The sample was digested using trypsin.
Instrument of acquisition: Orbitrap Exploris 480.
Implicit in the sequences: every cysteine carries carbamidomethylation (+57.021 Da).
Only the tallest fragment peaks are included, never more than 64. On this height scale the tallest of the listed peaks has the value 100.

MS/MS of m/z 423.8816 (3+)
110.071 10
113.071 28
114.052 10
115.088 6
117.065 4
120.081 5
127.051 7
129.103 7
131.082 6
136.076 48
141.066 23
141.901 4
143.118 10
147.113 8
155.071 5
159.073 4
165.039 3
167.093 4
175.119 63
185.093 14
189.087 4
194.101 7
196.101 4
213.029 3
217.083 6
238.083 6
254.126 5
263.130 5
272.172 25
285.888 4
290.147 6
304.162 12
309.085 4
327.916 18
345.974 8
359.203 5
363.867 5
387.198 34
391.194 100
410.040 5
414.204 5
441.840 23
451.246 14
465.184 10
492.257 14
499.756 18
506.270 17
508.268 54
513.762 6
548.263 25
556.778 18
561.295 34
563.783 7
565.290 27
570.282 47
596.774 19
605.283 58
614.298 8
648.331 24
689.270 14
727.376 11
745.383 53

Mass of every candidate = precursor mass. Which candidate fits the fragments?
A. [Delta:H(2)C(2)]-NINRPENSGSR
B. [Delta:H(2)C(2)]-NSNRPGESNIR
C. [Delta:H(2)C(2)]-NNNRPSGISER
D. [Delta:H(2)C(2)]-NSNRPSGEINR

Answer: C
Matched b and y ion counts: 4 for A, 4 for B, 13 for C and 4 for D.

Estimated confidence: fairly high
Ions assigned: 113.07 -> a1+; 141.07 -> b1+; 175.12 -> y1+; 185.09 -> int. PS; 189.09 -> int. SE-CO; 196.10 -> y3++; 217.08 -> int. SE; 238.08 -> b2-NH3+; 254.13 -> b4-H2O++; 263.13 -> b4++; 304.16 -> y2+; 391.19 -> y3+; 451.25 -> y8++; 499.76 -> y9-NH3++; 508.27 -> y9++; 548.26 -> b10++; 556.78 -> y10-NH3++; 561.30 -> y5+; 565.29 -> y10++; 605.28 -> b5-NH3+; 648.33 -> y6+; 727.38 -> y7-H2O+; 745.38 -> y7+